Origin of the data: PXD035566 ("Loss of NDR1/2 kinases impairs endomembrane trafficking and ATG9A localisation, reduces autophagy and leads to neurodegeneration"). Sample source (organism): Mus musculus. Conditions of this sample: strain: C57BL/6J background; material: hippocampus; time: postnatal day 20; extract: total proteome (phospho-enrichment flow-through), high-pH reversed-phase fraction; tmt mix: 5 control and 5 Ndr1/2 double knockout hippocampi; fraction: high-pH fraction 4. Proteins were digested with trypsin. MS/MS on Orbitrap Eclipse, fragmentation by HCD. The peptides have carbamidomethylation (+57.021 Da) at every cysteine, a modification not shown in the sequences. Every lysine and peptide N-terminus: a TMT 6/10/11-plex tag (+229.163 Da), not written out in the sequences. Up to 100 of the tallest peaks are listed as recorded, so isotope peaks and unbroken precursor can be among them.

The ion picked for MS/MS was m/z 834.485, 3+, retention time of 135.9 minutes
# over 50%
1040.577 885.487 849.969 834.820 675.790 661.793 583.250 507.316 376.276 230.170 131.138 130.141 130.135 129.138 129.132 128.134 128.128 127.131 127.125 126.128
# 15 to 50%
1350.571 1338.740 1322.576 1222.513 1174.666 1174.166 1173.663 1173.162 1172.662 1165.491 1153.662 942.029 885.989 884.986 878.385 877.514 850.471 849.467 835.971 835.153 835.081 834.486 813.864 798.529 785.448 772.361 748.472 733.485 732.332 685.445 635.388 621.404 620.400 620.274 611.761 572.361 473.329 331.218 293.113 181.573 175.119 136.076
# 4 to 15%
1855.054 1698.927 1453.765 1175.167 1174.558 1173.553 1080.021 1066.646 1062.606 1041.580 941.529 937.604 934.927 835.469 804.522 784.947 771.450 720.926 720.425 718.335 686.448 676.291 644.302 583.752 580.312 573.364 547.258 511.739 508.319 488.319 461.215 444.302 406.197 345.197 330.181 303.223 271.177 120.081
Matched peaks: y1 at 376.276, y2 at 507.316, y3 at 620.400, y4 at 733.485, y5 at 804.522, y7 at 1062.606, b1 at 331.218, b2 at 444.302, b3 at 572.361, b4 at 685.445, b5 at 798.529, b10²⁺ at 720.425, b11²⁺ at 784.947, b12²⁺ at 849.467, b13²⁺ at 884.986, b14²⁺ at 941.529, b6-NH3 at 937.604, b7-NH3 at 1066.646, a1 at 303.223, p³⁺ at 834.486, whole tag at 230.170, tag reporter at 126.128, tag reporter at 127.125, tag reporter at 127.131, tag reporter at 128.128, tag reporter at 128.134, tag reporter at 129.132, tag reporter at 129.138, tag reporter at 130.135, tag reporter at 130.141, tag reporter at 131.138, y2+i at 508.319, b3+i at 573.364, y3+i at 621.404, b4+i at 686.448, b10²⁺+i at 720.926, b11²⁺+i at 785.448, b12²⁺+i at 849.969, b12²⁺+2i at 850.471, b13²⁺+i at 885.487, b13²⁺+2i at 885.989, b14²⁺+i at 942.029
Best hit: TLQILRENLEEEAIIMK
Probability: 99%
Chemical formula: C105[13C]8H195N25[15N]2O33S; Calculated mass: 2500.4340 Da; Share of listed intensity explained: 50%; Protein match: NADH dehydrogenase [ubiquinone] 1 alpha subcomplex subunit 13 (Ndufa13, Q9ERS2); Organism: Mus musculus; Measured neutral mass: 2500.433 Da